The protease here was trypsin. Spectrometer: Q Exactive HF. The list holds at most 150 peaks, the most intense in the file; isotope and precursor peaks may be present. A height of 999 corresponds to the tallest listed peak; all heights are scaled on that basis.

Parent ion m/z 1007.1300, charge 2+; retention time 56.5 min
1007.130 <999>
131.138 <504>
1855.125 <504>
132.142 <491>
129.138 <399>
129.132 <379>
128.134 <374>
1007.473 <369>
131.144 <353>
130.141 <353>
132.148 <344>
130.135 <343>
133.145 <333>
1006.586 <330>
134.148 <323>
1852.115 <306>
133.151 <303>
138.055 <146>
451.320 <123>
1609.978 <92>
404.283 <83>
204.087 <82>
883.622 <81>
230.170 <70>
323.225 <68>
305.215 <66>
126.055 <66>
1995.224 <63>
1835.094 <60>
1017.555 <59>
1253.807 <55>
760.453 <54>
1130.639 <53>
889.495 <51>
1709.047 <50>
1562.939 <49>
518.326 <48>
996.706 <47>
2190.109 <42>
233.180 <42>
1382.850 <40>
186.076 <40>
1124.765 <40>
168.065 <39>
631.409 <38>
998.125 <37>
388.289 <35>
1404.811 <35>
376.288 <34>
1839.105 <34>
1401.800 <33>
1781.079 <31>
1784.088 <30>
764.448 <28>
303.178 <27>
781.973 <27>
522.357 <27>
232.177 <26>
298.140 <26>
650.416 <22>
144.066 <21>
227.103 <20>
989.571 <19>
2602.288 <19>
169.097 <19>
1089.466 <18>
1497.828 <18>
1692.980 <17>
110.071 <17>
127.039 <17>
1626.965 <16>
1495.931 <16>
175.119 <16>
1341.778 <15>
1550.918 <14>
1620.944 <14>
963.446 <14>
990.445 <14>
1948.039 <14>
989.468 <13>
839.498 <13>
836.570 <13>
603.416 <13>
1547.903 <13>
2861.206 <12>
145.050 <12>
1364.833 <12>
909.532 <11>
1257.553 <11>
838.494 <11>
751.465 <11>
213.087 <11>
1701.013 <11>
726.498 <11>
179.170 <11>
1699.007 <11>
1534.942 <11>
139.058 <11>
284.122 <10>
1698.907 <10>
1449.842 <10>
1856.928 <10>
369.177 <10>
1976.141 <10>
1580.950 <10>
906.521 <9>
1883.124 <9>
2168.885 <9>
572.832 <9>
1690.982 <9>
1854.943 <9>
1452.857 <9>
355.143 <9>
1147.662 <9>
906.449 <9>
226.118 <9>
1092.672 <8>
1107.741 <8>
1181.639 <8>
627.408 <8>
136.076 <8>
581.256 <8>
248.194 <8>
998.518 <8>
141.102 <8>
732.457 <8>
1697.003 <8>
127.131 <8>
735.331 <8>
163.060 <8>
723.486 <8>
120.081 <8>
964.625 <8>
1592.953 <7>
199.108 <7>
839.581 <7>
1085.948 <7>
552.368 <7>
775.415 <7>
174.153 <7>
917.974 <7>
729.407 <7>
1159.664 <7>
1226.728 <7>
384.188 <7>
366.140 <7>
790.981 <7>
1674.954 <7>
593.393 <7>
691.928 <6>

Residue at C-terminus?
K = lysine.

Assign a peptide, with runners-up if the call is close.
[TMTpro]-VNLEEQLK[TMTpro]K[TMTpro]
Confidence: 99%

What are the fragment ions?
127.131	tag reporter
128.134	tag reporter
129.132	tag reporter
129.138	tag reporter
130.135	tag reporter
130.141	tag reporter
131.138	tag reporter
131.144	tag reporter
132.142	tag reporter
132.148	tag reporter
133.145	tag reporter
133.151	tag reporter
134.148	tag reporter
305.215	tag ion
376.288	a1
404.283	b1
451.320	y1
518.326	b2
603.416	a3
627.408	y5++
631.409	b3
691.928	y6++
732.457	a4
760.453	b4
781.973	b8++
883.622	y2
889.495	b5
996.706	y3
998.125	precursor-H2O++
1007.130	precursor++
1017.555	b6
1107.741	y4-NH3
1124.765	y4
1130.639	b7
1253.807	y5
1364.833	y6-H2O
1382.850	y6
1495.931	y7
1534.942	a8
1562.939	b8
1592.953	y8-NH3
1609.978	y8

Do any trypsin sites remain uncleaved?
Yes: after K8 (1 in all).

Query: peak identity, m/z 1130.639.
You are looking at b7 at m/z 1130.639, which corresponds to the first 7 residues (VNLEEQL), charge 1+.

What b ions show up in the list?
b1, b2, b3, b4, b5, b6, b7 and b8.